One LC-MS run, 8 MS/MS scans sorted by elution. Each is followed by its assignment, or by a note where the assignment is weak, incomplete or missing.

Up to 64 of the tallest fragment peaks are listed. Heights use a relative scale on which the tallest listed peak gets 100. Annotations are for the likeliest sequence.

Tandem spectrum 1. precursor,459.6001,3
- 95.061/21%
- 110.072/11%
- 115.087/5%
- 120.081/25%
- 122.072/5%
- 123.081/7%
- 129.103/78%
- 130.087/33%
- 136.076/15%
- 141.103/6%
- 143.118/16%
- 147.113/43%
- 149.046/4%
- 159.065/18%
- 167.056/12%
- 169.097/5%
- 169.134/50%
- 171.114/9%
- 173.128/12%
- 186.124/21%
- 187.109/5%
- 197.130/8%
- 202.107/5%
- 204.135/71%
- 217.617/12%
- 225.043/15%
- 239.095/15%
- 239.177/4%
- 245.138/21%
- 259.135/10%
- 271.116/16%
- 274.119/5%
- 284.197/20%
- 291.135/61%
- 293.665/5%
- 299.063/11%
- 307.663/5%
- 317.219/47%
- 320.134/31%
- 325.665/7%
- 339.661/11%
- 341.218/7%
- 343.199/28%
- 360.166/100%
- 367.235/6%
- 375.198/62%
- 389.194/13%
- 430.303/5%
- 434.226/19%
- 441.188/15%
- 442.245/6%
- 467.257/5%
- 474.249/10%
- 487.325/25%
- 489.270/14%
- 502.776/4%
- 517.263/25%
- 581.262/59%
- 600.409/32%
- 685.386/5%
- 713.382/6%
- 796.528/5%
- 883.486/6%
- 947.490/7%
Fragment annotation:
y_1 +K: 147.11
y_2 +G: 204.14
y_3 +L: 317.22
y_4 +I: 430.30
y_5 +G: 487.33
y_6 +L: 600.41
y_8 +PV: 796.53
b_5: 581.26
b_5 2+: 291.14
b_6 2+ +P: 339.66
b_7 2+ +V: 389.19
b_9 +LG: 947.49
b_9 2+: 474.25
y_1-H2O: 129.10
y_1-NH3: 130.09
y_2-H2O: 186.12
y_2-NH3: 187.11
internal-LGI: 284.20
internal-GILG: 341.22
internal-PVLG: 367.24
imm H: 110.07
Putative peptide: [Formyl]-HRAGMPVLGILGK
Confidence: 30%

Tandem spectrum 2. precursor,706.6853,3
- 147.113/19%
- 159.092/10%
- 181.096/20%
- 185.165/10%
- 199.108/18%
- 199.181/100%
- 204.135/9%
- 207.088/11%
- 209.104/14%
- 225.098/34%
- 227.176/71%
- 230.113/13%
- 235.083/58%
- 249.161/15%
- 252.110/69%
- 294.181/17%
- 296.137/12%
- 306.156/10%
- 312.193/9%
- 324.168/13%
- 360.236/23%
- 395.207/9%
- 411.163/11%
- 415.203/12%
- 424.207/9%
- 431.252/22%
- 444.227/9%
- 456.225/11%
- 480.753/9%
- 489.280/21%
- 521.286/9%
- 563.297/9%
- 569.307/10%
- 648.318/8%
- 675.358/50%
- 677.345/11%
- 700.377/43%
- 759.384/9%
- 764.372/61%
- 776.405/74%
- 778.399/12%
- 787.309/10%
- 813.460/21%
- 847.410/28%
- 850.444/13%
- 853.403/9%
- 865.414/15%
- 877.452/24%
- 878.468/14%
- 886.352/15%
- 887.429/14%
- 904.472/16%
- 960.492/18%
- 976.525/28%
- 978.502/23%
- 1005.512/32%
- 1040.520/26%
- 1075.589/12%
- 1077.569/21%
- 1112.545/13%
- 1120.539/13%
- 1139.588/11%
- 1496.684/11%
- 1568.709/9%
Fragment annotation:
y_1 +K: 147.11
y_2 +G: 204.14
y_3 +R: 360.24
y_4 +E: 489.28
y_5 +W: 675.36
y_6 +T: 776.41
y_7 +Q: 904.47
y_8 +T: 1005.51
y_9 +D: 1120.54
y_12 +DNF: 1496.68
b_2 +IL: 227.18
b_8: 850.44
b_10 +FD: 1112.55
y_6-NH3: 759.38
y_7-NH3 2+: 444.23
a_2: 199.18
internal-SHA: 296.14
internal-VSH-H2O: 306.16
internal-VSH: 324.17
internal-VSHA: 395.21
internal-SHAD: 411.16
imm W: 159.09
Putative peptide: ILVSHADNFDTQTWERGK via the M+1 peak
Confidence: 99%
Modified residues: none | Calculated mass: 2116.0338 Da | Source protein: Aconitate hydratase A (acnA, A0A0K2G845)

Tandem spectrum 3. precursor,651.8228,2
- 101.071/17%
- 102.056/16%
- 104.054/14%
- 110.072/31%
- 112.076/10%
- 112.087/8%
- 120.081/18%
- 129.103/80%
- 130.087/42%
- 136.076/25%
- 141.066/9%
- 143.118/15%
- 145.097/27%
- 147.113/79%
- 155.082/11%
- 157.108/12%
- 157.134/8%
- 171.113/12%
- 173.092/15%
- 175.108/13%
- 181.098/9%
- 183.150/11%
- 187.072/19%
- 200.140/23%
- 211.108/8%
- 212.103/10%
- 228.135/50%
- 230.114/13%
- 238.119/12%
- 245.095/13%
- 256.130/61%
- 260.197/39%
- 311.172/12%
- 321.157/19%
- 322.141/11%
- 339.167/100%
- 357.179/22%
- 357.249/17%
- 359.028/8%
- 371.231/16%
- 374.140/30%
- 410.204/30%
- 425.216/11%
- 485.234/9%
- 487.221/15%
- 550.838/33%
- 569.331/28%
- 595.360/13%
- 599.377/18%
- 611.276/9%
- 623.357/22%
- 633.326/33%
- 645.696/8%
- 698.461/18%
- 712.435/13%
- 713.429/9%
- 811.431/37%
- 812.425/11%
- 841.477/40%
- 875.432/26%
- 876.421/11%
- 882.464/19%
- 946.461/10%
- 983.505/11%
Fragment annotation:
y_1 +K: 147.11
y_2 +I: 260.20
y_5 +PM[Oxidation]E: 633.33
y_8 +GAN: 875.43
y_9 +A: 946.46
b_2 +[Formyl]-NI: 256.13
b_3 +T: 357.18
b_5 +AG: 485.23
y_1-H2O: 129.10
y_1-NH3: 130.09
y_3-H2O: 371.23
y_5-CH4SO: 569.33
y_8-CH4SO: 811.43
y_9-CH4SO: 882.46
b_2-H2O: 238.12
b_3-H2O: 339.17
b_4-H2O: 410.20
a_2: 228.14
internal-TAG-H2O: 212.10
internal-TAG: 230.11
internal-PM[Oxidation]E: 374.14
internal-PM[Oxidation]EI: 487.22
imm E: 102.06
imm M: 104.05
Putative peptide: [Formyl]-NITAGANPM[Oxidation]EIK
Confidence: 85%
Modified residues: formylation on the N-terminus and oxidation on M9 | Calculated mass: 1301.6286 Da | Source protein: Chaperonin GroEL (groEL, A0A0K2G9S5)

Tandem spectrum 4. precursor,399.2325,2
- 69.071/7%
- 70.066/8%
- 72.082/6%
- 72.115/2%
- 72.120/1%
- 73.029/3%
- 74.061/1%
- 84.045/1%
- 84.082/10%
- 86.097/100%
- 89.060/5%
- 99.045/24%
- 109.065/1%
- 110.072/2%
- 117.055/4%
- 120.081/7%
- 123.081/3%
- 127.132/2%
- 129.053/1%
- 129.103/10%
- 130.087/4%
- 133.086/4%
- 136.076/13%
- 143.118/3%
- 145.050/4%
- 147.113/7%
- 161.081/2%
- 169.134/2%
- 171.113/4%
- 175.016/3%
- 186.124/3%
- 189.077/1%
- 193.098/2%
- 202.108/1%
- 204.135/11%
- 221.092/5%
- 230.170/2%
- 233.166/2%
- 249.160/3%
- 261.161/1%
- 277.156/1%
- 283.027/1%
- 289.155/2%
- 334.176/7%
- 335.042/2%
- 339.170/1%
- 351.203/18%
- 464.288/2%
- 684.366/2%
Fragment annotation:
y_1 +K: 147.11
y_2 +G: 204.14
y_3 +F: 351.20
y_4 +I: 464.29
y_6 +GY: 684.37
b_2 +IG: 171.11
b_3 +Y: 334.18
y_1-H2O: 129.10
y_1-NH3: 130.09
y_2-H2O: 186.12
a_2: 143.12
internal-GY-CO: 193.10
internal-GY: 221.09
internal-IF-CO: 233.17
internal-YI-CO: 249.16
internal-IF: 261.16
internal-YI: 277.16
imm K-NH3: 84.08
imm L/I: 86.10
imm F: 120.08
imm Y: 136.08
Putative peptide: IGYIFGK
Confidence: 99%
Modified residues: none | Calculated mass: 796.4483 Da | Source protein: ATP synthase subunit c (atpE, A0A0K2GHY7)

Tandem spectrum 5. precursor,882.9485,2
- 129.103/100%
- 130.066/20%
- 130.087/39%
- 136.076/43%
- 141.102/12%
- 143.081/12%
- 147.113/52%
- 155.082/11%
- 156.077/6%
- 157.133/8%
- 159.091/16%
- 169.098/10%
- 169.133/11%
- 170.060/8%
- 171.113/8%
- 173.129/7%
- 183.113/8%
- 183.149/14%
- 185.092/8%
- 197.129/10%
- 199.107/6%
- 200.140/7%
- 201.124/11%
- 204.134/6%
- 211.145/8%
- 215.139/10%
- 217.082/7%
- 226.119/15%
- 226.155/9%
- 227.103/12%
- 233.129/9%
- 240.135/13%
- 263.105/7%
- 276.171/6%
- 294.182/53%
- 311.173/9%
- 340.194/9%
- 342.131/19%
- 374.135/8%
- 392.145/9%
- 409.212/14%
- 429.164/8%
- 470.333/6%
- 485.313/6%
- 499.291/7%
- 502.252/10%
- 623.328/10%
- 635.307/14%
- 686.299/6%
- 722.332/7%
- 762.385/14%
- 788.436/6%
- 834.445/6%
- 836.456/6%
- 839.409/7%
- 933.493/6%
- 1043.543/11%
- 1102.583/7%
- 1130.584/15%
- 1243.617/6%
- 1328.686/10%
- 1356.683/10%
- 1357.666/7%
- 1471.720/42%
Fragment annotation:
y_1 +K: 147.11
y_2 +F: 294.18
y_3 +D: 409.21
y_5 +PE: 635.31
y_6 +S: 722.33
y_9 2+ +PIA: 502.25
b_2 +[Formyl]-FS: 263.11
b_3 +E: 392.15
b_6 +LTR: 762.39
b_9 +PIA: 1043.54
b_10 +S: 1130.58
b_12 +PE: 1356.68
b_13 +D: 1471.72
y_1-H2O: 129.10
y_1-NH3: 130.09
y_2-H2O: 276.17
y_11-NH3: 1243.62
b_3-H2O: 374.14
a_12: 1328.69
internal-PED: 342.13
internal-SPED: 429.16
Putative peptide: [Formyl]-FSELTRPIASPEDFK
Confidence: 75%
Other possibilities: FS[Formyl]ELTRPIASPEDFK (10%)
Source protein: Putative NHL repeat protein (NITMOv2_1342, A0A0K2G9Z7)

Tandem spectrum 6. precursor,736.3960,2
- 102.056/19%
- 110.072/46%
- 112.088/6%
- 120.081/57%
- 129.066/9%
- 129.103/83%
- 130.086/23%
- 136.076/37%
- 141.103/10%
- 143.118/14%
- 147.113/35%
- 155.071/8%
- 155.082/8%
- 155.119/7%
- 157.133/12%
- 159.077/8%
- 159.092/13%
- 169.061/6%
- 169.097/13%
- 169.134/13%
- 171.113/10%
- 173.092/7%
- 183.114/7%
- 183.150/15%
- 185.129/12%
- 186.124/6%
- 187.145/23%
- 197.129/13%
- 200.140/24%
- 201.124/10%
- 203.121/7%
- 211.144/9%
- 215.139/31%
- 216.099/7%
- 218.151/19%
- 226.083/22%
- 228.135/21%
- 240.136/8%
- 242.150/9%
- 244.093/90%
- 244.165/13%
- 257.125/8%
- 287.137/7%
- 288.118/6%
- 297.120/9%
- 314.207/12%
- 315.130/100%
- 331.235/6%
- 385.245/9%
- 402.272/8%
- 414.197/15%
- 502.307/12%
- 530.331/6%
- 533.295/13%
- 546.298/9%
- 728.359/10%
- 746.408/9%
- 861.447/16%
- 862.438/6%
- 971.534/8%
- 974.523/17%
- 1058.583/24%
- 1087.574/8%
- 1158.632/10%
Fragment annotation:
y_1 +K: 147.11
y_2 +A: 218.15
y_3 +L: 331.24
y_4 +A: 402.27
y_5 +Q: 530.33
y_10: 1058.58
b_2 +[Formyl]-SQ: 244.09
b_3 +A: 315.13
b_4 +V: 414.20
y_1-H2O: 129.10
y_1-NH3: 130.09
y_2-H2O: 200.14
y_2-NH3: 201.12
y_3-NH3: 314.21
y_4-NH3: 385.25
b_2-H2O: 226.08
b_3-H2O: 297.12
a_2: 216.10
a_3: 287.14
internal-SAE: 288.12
imm E: 102.06
Putative peptide: [Formyl]-SQAVSAEIQQALAK
Confidence: 90%
Modified residues: formylation on the N-terminus | Calculated mass: 1470.7678 Da | Source protein: DUF4398 domain-containing protein (NITMOv2_0279, A0A0K2G6Y9)

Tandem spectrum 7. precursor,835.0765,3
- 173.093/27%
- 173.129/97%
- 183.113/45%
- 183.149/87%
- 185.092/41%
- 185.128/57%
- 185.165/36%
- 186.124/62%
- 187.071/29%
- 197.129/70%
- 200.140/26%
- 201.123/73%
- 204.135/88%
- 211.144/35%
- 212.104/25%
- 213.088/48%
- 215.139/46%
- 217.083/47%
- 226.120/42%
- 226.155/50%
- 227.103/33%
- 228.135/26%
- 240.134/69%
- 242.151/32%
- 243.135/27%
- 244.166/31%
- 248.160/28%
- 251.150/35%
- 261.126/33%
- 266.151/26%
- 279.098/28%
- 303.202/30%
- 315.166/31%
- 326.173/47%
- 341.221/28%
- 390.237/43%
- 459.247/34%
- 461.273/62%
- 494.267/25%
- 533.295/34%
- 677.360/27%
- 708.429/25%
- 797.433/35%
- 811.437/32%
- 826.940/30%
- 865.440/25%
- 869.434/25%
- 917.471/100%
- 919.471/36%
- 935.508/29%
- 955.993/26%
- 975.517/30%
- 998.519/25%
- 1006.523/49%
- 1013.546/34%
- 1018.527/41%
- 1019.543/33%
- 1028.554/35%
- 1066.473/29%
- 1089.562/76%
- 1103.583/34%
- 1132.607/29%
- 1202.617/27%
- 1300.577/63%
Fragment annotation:
y_2 +GK: 204.14
y_3 +V: 303.20
y_4 +S: 390.24
y_5 +A: 461.27
y_9: 917.47
y_9 2+: 459.25
y_10 +T: 1018.53
y_11 +A: 1089.56
b_9: 1066.47
b_11 +YA: 1300.58
y_2-H2O: 186.12
internal-ASVG: 315.17
internal-PDL: 326.17
Putative peptide: IKGGWM[Oxidation]DFDYAIATPDLMASVGK via the M+1 peak
Confidence: 90%
Modified residues: oxidation on M6 | Calculated mass: 2501.1971 Da | Source protein: Large ribosomal subunit protein uL1 (rplA, A0A0K2G9K8)

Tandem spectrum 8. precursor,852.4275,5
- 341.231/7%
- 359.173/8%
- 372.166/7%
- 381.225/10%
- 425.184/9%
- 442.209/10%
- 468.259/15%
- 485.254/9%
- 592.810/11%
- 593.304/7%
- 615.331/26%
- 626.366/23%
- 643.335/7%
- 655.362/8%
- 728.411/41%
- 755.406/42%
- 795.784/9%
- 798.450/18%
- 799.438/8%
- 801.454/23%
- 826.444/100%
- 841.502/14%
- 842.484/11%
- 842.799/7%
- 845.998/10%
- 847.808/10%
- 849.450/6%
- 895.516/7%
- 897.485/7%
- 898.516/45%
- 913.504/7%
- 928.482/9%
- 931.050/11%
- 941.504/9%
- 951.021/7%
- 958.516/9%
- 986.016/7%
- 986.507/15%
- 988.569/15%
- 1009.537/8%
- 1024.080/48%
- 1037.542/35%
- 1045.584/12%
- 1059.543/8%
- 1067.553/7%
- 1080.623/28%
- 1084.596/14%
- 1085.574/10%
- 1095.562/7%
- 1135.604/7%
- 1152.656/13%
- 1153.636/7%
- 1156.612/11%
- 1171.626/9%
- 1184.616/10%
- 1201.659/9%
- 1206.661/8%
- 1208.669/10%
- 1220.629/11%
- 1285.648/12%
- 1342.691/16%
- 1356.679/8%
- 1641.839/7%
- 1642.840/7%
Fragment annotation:
y_3 +HPK: 381.23
y_4 +S: 468.26
y_5 +F: 615.33
y_6 +L: 728.41
y_7 +I: 841.50
y_8 +G: 898.52
y_9 +W: 1084.60
y_10 +S: 1171.63
y_12 +GN: 1342.69
y_14 +WL: 1641.84
y_21 2+: 1220.63
b_3 +ALR: 341.23
b_6 +LGD: 626.37
b_7 +E: 755.41
b_8 +A: 826.44
b_10 +PN: 1037.54
b_11 +F: 1184.62
b_11 2+: 592.81
b_12 +T: 1285.65
b_12 2+: 643.34
b_13 +A: 1356.68
y_9-NH3: 1067.55
y_10-H2O: 1153.64
a_8: 798.45
a_11: 1156.61
internal-PNF: 359.17
internal-FSH: 372.17
internal-LFSH: 485.25
y_14 iso1: 1642.84
Putative peptide: ALRLGDEAPNFTAETTEGTINFHEWLGNSWGILFSHPK via the M+2 peak
Confidence: 95%
Modified residues: none | Calculated mass: 4255.0763 Da | Source protein: Peroxiredoxin (bcp3, A0A0K2GCR5)

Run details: Source species: Nitrospira moscoviensis. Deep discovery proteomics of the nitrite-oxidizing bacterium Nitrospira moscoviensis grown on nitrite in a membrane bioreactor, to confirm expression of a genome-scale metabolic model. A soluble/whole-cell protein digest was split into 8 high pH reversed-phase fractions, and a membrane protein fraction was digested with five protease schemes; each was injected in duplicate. Sample conditions: strain: M-1; genome: NZ_CP011801.1; material: cells; medium: NOB mineral salts medium with nitrite; setting: membrane bioreactor, steady state; extract: membrane protein fraction (DDM solubilised). Protease for the digest: trypsin. Mass spectrometer used: Q Exactive.